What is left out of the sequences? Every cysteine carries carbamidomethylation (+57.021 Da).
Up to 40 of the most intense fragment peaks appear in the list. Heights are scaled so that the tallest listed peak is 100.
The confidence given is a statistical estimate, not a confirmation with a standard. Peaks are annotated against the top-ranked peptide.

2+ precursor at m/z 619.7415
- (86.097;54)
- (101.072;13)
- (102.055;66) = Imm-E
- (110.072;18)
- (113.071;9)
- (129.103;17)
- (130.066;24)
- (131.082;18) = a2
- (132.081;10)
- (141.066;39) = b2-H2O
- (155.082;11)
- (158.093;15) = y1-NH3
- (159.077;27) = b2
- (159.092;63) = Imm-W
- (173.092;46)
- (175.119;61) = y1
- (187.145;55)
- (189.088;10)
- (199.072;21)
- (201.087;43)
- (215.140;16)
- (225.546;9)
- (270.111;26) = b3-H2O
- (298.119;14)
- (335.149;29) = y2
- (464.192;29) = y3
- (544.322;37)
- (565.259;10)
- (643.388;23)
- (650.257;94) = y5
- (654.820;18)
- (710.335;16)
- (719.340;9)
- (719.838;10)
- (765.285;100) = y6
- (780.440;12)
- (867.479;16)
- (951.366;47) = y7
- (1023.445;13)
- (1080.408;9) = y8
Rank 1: ASEWDGEECR
Estimated confidence: 99%
Theoretical neutral mass: 1237.4670 Da
Share of listed intensity explained: 54%
Backbone bonds with an ion: 7 of 9
Residues the ladder does not order: A1-S2, G6-E7

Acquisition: The sample material stems from Streptomyces peucetius subsp. caesius. Proteins were cut into peptides with trypsin. Mass spectrometer: Q Exactive HF. Fragmentation method: HCD.